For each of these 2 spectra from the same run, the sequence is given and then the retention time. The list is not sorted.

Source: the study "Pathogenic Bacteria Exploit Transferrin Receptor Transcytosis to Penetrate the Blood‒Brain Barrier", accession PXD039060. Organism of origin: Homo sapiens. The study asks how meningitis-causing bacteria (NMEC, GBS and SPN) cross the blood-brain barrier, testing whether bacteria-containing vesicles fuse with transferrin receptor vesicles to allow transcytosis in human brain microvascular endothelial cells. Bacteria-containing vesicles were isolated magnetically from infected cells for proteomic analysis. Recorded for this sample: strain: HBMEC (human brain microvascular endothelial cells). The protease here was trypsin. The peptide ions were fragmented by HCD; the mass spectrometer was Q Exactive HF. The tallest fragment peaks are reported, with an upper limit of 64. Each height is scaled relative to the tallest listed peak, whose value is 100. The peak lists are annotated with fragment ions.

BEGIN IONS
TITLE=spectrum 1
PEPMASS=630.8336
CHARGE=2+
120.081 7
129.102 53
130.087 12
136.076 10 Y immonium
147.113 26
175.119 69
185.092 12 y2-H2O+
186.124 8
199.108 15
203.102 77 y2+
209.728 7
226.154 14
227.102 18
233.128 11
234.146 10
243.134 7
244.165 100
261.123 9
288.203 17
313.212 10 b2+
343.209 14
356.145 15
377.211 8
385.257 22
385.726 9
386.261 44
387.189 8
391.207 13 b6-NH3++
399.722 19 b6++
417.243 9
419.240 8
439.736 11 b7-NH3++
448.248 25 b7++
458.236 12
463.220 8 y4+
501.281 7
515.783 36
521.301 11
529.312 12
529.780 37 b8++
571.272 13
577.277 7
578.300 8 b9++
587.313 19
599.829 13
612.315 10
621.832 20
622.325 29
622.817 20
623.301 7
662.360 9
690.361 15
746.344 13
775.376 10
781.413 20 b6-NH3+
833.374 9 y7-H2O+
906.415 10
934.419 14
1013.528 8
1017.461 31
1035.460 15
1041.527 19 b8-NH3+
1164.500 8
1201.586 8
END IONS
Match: RRPQPYPYPS
Probability: 90%
Other candidates: nothing close
Eluted at 17.4 min

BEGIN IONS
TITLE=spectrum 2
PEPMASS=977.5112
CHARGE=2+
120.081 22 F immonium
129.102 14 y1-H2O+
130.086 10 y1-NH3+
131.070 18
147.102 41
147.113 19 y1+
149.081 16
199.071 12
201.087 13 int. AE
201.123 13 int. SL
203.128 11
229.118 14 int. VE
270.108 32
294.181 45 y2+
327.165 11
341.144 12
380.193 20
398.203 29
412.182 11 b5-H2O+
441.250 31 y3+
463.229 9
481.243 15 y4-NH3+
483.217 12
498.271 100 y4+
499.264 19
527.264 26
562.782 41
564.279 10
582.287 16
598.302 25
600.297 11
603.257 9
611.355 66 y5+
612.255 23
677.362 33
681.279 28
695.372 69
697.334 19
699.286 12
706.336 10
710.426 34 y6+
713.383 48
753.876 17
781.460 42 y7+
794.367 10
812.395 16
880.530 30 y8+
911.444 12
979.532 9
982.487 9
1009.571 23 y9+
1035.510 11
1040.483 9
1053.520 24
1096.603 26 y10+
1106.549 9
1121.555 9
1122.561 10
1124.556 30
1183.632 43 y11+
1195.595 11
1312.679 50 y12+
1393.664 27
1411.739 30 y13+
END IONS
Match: AAAESLVESSEVAVIGFFK
Probability: 99%
Other candidates: nothing close
Eluted at 56.7 min